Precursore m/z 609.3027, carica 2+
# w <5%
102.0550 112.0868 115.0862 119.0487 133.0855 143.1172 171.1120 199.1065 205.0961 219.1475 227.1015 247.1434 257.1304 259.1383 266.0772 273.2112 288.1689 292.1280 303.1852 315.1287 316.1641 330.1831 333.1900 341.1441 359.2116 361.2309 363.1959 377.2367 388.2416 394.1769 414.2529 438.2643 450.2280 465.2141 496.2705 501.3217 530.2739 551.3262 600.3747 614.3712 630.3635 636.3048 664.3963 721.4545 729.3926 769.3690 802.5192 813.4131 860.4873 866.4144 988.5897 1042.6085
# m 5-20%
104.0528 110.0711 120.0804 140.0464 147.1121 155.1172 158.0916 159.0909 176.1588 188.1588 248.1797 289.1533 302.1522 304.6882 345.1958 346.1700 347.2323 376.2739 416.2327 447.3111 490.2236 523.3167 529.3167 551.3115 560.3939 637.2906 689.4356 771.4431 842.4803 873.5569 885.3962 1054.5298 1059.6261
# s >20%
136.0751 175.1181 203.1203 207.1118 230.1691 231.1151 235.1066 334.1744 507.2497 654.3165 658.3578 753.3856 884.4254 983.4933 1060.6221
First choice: YAVMVFGSSTR - 99%
Molecular formula: C54H84N14O16S
Error: -0.2 ppm
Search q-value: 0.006
Source protein: VWFA domain-containing protein (NEMVEDRAFT_v1g207953, A7S7E3)
Residues: 1841-1851
Organism: Nematostella vectensis
Measured neutral mass: 1216.591 Da
Ions assigned: 104.0528 imm(M) | 112.0868 imm(R-NH3) | 120.0804 imm(F) | 136.0751 imm(Y) | 143.1172 internal AV-CO | 158.0916 y1-NH3 | 171.1120 internal AV | 175.1181 y1 | 203.1203 internal VM-CO | 205.0961 internal FG | 207.1118 a2 | 219.1475 internal VF-CO | 231.1151 internal VM | 235.1066 b2 | 247.1434 internal VF | 259.1383 y2-NH3 | 292.1280 internal FGS | 302.1522 internal AVM | 316.1641 b3-H2O | 330.1831 internal VMV | 334.1744 b3 | 346.1700 y3-NH3 | 363.1959 y3 | 450.2280 y4 | 465.2141 b4 | 490.2236 y5-NH3 | 507.2497 y5 | 636.3048 y6-H2O | 637.2906 y6-NH3 | 654.3165 y6 | 753.3856 y7 | 866.4144 y8-H2O | 884.4254 y8 | 983.4933 y9 | 1054.5298 y10

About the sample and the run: Sample organism: Nematostella vectensis. Experimental condition: material: decellularized mesoglea (extracellular matrix). Proteins were proteolysed with trypsin. Run on Q Exactive.